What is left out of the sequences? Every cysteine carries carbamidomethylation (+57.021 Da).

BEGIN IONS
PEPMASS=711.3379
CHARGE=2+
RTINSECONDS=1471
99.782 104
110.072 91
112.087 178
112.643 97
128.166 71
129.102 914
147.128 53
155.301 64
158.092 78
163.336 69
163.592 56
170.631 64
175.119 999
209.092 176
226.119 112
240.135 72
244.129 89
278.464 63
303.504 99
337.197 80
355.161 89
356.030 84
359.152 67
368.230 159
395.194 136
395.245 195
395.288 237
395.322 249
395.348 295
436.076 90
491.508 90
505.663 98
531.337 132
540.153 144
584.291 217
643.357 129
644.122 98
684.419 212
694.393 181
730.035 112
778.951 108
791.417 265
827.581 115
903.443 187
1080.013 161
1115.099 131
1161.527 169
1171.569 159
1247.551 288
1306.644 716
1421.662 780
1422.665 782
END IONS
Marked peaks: y_1 at 175.119; y_4 at 531.337; y_6 at 791.417; y_10 at 1306.644; b_2 at 244.129; b_10 at 1247.551; y_1-NH3 at 158.092; y_5-NH3 at 643.357; y_7-NH3 at 903.443; y_9-NH3 at 1161.527; b_2-H2O at 226.119; b_3-H2O at 355.161; prec at 1421.662; immonium R-NH3 at 112.087; prec iso1 at 1422.665
Call: DKEEEMESLRR (prob. 99%)
Elemental formula: C56H96N18O23S | Calculated mass: 1420.6616 Da | Matched intensity: 48% | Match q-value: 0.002 | Protein: Paramyosin (A0A3Q0KEE5) | Protein's organism: Schistosoma mansoni | Order not fixed by the main ion series: M6-E7, S8-R10

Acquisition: Sample species: Schistosoma mansoni. Protein digestion was performed with trypsin.